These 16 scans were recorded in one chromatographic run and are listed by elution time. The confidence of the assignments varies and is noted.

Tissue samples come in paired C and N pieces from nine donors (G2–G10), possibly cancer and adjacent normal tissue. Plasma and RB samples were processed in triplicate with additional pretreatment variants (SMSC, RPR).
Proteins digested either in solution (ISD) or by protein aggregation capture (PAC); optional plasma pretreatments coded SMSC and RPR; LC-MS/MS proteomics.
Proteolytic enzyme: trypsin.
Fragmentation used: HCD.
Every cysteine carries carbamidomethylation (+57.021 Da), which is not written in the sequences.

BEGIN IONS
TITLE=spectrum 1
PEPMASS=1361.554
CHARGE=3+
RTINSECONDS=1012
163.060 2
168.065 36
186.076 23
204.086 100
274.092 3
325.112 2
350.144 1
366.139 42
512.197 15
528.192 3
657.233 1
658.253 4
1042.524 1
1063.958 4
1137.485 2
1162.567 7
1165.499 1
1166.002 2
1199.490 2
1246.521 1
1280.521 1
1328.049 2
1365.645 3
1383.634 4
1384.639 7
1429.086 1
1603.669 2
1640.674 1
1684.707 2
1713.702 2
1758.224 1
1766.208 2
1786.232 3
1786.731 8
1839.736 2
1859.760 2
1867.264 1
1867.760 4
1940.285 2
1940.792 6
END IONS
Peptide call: unidentified

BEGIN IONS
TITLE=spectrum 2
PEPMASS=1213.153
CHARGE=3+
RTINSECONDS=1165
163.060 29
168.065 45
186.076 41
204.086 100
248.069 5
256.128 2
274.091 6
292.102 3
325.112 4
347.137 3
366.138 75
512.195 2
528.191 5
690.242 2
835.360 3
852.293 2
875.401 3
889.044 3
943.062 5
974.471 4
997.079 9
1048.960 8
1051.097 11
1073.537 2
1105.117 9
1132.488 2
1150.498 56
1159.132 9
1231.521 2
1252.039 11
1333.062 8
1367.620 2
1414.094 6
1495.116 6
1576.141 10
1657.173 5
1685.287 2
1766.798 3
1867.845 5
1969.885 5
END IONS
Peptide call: SCVCTNSSQVVCRPEEGK, glycosylated (about 1541 Da of glycan, composition uncertain), probability 90%
Identified fragments:
mz,ion
875.401,y_7
974.471,y_8
1073.537,y_9
248.069,b_2
347.137,b_3
168.065,HexNAc-2H2O
186.076,HexNAc-H2O
204.086,HexNAc
366.138,HexHexNAc
528.191,Hex2HexNAc
889.044,Y3+++
943.062,Y4+++
997.079,Y5+++
1048.960,Y0++
1150.498,Y1++
1252.039,Y2++
1333.062,Y3++
1414.094,Y4++
1495.116,Y5++

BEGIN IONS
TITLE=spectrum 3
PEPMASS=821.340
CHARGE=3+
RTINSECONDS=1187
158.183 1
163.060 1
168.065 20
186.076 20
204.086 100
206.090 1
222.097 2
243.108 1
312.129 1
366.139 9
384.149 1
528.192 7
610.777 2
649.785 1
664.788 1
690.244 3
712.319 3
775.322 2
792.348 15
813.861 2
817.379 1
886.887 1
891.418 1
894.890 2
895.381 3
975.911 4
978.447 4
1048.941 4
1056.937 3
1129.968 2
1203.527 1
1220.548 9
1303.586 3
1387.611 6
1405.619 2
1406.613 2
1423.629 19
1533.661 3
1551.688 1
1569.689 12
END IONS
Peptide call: N[+1241.4545]QSVPLSCCR, probability 90%
Mods: an N-glycan of composition HexNAc3Hex3Fuc1 on N1; Cleavages seen: 3 of 9; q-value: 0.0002
Identified fragments:
mz,ion
792.348,y_6
891.418,y_7
978.447,y_8
243.108,b_2
775.322,y_6-NH3
312.129,b_3-H2O
168.065,HexNAc-2H2O
186.076,HexNAc-H2O
204.086,HexNAc
366.139,HexHexNAc
528.192,Hex2HexNAc
610.777,Y0++
712.319,Y1++
813.861,Y2++
886.887,Y2+Fuc++
894.890,Y3++
975.911,Y4++
1056.937,Y5++
1220.548,Y0
1423.629,Y1
1569.689,Y1+Fuc

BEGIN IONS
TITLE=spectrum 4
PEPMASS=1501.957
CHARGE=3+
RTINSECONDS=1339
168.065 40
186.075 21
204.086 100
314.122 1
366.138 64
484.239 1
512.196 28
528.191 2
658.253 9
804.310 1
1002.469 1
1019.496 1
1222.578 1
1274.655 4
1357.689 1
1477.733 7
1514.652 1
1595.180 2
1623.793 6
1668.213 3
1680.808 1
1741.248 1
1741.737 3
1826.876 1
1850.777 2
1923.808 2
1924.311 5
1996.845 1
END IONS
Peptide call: no confident match

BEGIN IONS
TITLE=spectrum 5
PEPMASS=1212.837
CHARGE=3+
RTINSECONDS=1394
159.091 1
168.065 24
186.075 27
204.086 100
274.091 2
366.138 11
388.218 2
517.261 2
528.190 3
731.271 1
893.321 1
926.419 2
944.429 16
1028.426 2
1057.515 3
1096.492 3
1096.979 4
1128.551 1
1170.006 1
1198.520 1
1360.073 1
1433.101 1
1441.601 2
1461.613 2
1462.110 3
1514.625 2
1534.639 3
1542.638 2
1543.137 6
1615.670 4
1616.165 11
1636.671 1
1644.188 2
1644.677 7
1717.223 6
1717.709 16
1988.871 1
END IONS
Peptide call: WNNTGCQALPSQDEGPSK carrying about 1648 Da of N-glycan of unsettled composition, probability 90%
Identified fragments:
mz,ion
388.218,y_4
517.261,y_5
944.429,y_9
1057.515,y_10
1128.551,y_11
926.419,y_9-H2O
1028.426,b_9-NH3
168.065,HexNAc-2H2O
186.075,HexNAc-H2O
204.086,HexNAc
366.138,HexHexNAc
528.190,Hex2HexNAc
1360.073,Y4++
1988.871,Y0
159.091,imm(W)

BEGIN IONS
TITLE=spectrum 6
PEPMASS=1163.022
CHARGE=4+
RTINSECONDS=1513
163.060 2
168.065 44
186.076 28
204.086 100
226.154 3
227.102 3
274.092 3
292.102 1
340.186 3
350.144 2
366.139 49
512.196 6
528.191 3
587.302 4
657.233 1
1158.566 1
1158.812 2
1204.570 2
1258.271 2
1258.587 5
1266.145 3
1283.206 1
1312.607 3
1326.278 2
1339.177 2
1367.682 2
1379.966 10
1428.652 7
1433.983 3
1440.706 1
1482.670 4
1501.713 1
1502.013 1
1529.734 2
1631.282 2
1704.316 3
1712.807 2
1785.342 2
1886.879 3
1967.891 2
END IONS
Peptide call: unidentified

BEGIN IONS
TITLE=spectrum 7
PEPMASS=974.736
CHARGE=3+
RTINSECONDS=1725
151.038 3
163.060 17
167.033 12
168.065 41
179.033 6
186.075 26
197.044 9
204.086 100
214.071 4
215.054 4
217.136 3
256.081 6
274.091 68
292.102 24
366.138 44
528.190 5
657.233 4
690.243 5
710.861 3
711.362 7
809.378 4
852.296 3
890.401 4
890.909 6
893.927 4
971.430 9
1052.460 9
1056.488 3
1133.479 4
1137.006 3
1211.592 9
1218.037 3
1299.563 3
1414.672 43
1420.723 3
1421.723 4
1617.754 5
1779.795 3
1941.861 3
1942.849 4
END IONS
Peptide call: no reliable match

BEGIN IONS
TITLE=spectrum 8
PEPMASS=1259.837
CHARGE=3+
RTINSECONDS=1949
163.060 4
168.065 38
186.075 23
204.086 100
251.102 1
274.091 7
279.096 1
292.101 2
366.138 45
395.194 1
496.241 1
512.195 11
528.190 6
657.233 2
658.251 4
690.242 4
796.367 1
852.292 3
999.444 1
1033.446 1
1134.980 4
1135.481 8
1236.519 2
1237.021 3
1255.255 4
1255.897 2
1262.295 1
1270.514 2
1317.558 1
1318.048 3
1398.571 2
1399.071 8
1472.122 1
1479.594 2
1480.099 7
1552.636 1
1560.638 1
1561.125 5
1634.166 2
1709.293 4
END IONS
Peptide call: DYGSQEDFTQVWNTTM[+15.9949]K, glycosylated (about 1712 Da of glycan, composition uncertain), probability 90%
Identified fragments:
mz,ion
395.194,y_3
496.241,y_4
796.367,y_6
279.096,b_2
1270.514,b_11
1552.636,b_13-H2O
251.102,a_2
168.065,HexNAc-2H2O
186.075,HexNAc-H2O
204.086,HexNAc
366.138,HexHexNAc
512.195,HexHexNAcFuc
528.190,Hex2HexNAc
1033.446,Y0++
1134.980,Y1++
1236.519,Y2++
1398.571,Y4++
1479.594,Y5++
1135.481,Y1++ M+1
1237.021,Y2++ M+1
1480.099,Y5++ M+1

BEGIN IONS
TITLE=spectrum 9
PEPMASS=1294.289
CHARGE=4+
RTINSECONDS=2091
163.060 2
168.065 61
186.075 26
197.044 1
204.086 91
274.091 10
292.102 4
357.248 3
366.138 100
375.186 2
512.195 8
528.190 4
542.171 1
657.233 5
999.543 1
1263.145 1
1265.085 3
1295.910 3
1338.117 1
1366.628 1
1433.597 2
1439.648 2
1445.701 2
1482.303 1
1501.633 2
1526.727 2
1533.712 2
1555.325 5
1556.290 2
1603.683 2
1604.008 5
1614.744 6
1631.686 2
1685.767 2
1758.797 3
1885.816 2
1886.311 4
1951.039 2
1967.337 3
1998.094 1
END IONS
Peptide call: unidentified

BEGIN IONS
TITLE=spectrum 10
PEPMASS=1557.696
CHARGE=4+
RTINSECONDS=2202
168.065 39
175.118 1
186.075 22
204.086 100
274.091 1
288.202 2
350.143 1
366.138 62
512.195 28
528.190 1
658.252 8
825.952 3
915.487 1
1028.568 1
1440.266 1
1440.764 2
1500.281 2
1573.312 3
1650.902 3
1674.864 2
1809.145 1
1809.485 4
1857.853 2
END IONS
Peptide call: RSNYTPITNVPPEVTVLTNSPVELR carrying about 3430 Da of N-glycan of unsettled composition, taking the precursor as the M+1 isotope peak, probability 90%
Identified fragments:
mz,ion
175.118,y_1
288.202,y_2
915.487,y_8
1028.568,y_9
1650.902,y_15
825.952,y_15++
168.065,HexNAc-2H2O
186.075,HexNAc-H2O
204.086,HexNAc
274.091,NeuAc-H2O
366.138,HexHexNAc
512.195,HexHexNAcFuc
528.190,Hex2HexNAc
1500.281,Y1++
1573.312,Y1+Fuc++
1674.864,Y2+Fuc++

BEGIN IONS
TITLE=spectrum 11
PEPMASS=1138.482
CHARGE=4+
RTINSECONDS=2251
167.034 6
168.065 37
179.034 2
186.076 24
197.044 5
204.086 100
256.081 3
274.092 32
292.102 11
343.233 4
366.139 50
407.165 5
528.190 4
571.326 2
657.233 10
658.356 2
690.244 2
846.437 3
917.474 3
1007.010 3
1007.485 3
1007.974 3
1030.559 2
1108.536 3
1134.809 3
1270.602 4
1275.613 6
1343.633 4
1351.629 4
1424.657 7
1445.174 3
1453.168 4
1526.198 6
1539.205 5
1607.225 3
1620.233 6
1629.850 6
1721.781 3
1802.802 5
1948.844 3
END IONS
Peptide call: unknown

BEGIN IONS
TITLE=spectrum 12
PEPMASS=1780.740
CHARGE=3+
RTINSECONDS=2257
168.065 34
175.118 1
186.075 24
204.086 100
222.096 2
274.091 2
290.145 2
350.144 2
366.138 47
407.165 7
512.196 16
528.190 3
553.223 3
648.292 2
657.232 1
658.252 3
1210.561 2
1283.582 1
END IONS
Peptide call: unknown

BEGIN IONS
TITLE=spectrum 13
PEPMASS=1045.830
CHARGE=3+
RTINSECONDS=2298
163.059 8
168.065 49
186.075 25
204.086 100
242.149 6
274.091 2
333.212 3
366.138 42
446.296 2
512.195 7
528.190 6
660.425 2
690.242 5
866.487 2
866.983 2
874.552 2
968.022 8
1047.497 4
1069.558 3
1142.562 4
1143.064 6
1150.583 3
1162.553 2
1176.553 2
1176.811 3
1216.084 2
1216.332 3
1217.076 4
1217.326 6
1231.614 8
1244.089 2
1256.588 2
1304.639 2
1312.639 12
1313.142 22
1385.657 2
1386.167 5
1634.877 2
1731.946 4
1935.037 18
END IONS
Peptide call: LQLSNGN[+1403.5073]MTLTLLSVK, probability 90%
Mods: an N-glycan of composition HexNAc3Hex4Fuc1 on N7; Cleavages seen: 5 of 15; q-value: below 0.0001
Identified fragments:
mz,ion
333.212,y_3
446.296,y_4
660.425,y_6
874.552,y_8
242.149,b_2
168.065,HexNAc-2H2O
186.075,HexNAc-H2O
204.086,HexNAc
366.138,HexHexNAc
512.195,HexHexNAcFuc
528.190,Hex2HexNAc
866.487,Y0++
968.022,Y1++
1069.558,Y2++
1150.583,Y3++
1231.614,Y4++
1312.639,Y5++
1731.946,Y0
1935.037,Y1
866.983,Y0++ M+1
1313.142,Y5++ M+1

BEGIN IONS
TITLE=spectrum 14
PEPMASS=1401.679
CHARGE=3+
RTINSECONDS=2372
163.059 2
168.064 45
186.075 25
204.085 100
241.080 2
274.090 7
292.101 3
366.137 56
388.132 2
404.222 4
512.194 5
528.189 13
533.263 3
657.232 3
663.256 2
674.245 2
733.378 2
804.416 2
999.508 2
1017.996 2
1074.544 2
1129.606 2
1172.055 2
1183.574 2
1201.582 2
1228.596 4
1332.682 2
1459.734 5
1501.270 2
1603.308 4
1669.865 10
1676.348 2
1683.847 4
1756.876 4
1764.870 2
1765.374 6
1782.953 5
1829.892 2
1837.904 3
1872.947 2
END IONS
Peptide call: unknown

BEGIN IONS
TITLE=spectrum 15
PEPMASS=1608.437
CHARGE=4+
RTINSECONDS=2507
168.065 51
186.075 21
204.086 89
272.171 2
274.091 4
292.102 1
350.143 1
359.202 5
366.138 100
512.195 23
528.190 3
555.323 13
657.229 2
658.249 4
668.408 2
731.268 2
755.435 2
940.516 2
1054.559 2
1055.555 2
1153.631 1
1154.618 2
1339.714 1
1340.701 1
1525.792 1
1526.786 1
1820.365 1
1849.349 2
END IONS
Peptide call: no peptide assigned

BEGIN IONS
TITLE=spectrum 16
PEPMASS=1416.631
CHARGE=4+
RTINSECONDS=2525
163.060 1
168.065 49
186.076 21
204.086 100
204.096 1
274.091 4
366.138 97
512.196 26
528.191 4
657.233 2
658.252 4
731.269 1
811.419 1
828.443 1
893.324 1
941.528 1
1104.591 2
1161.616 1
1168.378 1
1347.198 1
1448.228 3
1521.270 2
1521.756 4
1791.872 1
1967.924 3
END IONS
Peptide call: not identified